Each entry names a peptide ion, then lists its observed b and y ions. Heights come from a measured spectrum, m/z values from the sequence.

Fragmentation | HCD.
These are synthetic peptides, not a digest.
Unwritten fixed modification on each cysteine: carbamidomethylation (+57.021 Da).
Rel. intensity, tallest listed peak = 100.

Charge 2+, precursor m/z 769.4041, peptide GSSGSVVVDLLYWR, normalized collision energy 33
1063.594:100% [y8];
964.525:80% [y7];
865.457:50% [y6];
750.430:41% [y5];
524.262:25% [y3];
1162.662:24% [y9];
637.346:15% [y4];
361.198:14% [y2];
175.119:13% [y1];
1249.694:10% [y10];
145.061:7% [b2];
1306.715:6% [y11];
232.093:5% [b3];
376.146:5% [b5];
475.215:5% [b6];
574.283:4% [b7];
289.114:2% [b4];
673.352:2% [b8];
1393.747:2% [y12]

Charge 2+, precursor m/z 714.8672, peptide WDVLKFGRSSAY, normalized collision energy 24
564.314:100% [y10++];
787.373:100% [y7];
401.182:86% [b3];
302.114:71% [b2];
624.330:57% [b11++];
915.468:57% [y8];
640.305:43% [y6];
1028.552:43% [y9];
514.266:29% [b4];
621.828:29% [y11++];
588.812:14% [b10++];
789.429:14% [b6]

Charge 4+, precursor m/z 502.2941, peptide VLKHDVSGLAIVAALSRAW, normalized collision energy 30
510.795:100% [b10++];
519.267:77% [y4];
567.338:77% [b11++];
632.352:55% [y5];
703.389:48% [y6];
774.426:43% [y7];
616.872:24% [b12++];
1020.584:16% [b10];
475.277:14% [b9++];
652.390:11% [b13++];
316.679:9% [y5++];
432.235:8% [y3];
873.494:5% [y8];
1133.668:5% [b11];
205.097:4% [y1];
213.160:4% [b2];
687.909:4% [b14++];
317.187:3% [b9+++];
692.409:3% [b6];
949.547:3% [b9];
276.134:2% [y2];
352.198:2% [y6++];
387.716:1% [y7++];
411.584:1% [b12+++];
418.735:1% [b8++];
435.263:1% [b13+++];
593.341:1% [b5];
779.441:1% [b7]

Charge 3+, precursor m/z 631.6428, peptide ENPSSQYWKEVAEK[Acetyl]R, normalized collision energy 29
825.418:100% [y13++];
545.304:33% [y4];
776.891:30% [y12++];
733.375:24% [y11++];
773.415:24% [y6];
644.373:16% [y5];
244.093:14% [b2];
345.224:11% [y2];
901.510:11% [y7];
474.267:9% [y3];
625.830:9% [y9++];
1087.589:9% [y8];
451.259:8% [y7++];
544.298:5% [y8++];
689.859:5% [y10++];
175.119:4% [y1];
1250.653:4% [y9];
273.156:2% [y4++]

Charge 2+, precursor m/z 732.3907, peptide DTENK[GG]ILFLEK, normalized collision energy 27
536.308:100% [y4];
649.392:90% [y5];
762.476:85% [y6];
389.239:63% [y3];
276.155:51% [y2];
674.877:48% [y10++];
1118.657:40% [y8];
147.113:36% [y1];
624.353:31% [y9++];
1004.614:31% [y7];
559.832:30% [y8++];
702.305:28% [b5];
928.473:25% [b7];
815.389:24% [b6];
1075.542:20% [b8];
217.082:19% [b2];
1247.699:14% [y9];
1188.626:13% [b9];
460.167:10% [b4];
1317.668:10% [b10];
346.124:9% [b3];
502.811:6% [y7++];
538.275:2% [b8++]